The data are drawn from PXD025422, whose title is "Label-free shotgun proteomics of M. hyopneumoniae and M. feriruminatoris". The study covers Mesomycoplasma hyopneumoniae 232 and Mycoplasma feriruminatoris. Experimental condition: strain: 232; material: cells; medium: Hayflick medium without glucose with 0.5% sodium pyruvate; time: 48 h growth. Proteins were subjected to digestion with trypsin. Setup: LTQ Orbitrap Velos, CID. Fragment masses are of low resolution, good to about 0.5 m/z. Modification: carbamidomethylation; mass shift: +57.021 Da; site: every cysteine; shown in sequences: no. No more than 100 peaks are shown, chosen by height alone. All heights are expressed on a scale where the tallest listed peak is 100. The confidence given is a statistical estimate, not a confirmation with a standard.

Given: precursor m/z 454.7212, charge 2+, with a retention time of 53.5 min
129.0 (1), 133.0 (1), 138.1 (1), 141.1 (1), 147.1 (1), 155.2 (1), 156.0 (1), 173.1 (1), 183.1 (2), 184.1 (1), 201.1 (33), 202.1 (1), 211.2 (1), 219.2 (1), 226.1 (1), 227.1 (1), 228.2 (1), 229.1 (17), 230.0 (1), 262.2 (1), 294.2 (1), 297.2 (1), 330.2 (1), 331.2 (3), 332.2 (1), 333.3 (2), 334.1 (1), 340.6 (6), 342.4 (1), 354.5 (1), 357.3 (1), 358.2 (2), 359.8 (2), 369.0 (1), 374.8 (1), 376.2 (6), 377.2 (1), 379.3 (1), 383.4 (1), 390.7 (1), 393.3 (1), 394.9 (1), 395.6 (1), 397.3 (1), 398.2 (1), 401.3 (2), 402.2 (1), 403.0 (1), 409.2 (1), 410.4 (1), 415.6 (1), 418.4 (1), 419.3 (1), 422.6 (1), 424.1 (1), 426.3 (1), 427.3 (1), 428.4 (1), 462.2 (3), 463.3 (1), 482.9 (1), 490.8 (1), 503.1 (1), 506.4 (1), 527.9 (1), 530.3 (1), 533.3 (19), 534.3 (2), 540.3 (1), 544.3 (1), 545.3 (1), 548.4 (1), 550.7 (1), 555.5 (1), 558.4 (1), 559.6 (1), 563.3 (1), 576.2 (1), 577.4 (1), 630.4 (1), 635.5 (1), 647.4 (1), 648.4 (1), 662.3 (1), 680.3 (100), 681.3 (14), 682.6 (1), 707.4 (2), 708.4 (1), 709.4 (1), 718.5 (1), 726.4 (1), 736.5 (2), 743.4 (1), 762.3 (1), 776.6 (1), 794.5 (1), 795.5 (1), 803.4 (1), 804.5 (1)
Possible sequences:
* DIFAEADK - 99%
Formula: C40H61N9O15
Calculated mass: 907.4287 Da
Precursor error: -1.0 ppm
Intensity explained: 82%
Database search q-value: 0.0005
Taxon: Mesomycoplasma hyopneumoniae
Matched peaks:
680.3 → y6
201.1 → a2
533.3 → y5
229.1 → b2
681.3 → y6 M+1
376.2 → b3
340.6 → y6++
462.2 → y4
358.2 → b3-H2O
534.3 → y5 M+1
463.3 → y4 M+1
377.2 → b3 M+1